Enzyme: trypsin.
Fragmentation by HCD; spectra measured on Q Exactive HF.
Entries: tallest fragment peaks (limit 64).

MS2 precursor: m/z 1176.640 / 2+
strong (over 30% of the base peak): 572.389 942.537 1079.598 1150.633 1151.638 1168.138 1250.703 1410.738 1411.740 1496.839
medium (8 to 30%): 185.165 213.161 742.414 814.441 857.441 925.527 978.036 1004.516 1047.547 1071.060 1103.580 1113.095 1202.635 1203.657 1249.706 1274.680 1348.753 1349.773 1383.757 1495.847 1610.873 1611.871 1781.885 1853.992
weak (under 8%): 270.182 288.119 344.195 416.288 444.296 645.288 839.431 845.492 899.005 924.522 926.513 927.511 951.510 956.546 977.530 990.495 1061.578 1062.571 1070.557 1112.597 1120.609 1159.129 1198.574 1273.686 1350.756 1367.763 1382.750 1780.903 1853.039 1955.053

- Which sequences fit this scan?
  IVGETGGKDFVVAHPSADRGVLK, 99%

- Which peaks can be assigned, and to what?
  y9 942.537, b14 iso1 1411.740, y10 1079.598, y14 iso1 1496.839, y5 572.389, precursor-NH3++ 1168.138, y11 iso1 1151.638, y11 1150.633, y12 iso1 1250.703, b14 1410.738, y15 iso1 1611.871, y12 1249.706, b9 857.441, y14 1495.847, y15 1610.873, b11 1103.580, a2 185.165, b13 iso1 1274.680, y13 1348.753, y9-NH3 925.527, a14 iso1 1383.757, b12 1202.635, b8 742.414, b2 213.161, b10 1004.516, y10-NH3 1062.571, b13 1273.686, b9-H2O 839.431, a14 1382.750, b3 270.182, y4 416.288, y9-H2O 924.522, internal TGGK 344.195, y19++ 977.530, y18 1853.039, y10-H2O 1061.578, y8 845.492, b18 1780.903, internal GET 288.119, y21++ 1070.557

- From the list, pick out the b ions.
  b2, b3, b8, b9, b10, b11, b12, b13, b14 and b18.

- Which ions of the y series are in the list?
  y4, y5, y8, y9, y10, y11, y12, y13, y14, y15, y18, y19 and y21.

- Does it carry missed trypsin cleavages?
  Cleavage was missed after K8 and R19, for a total of 2.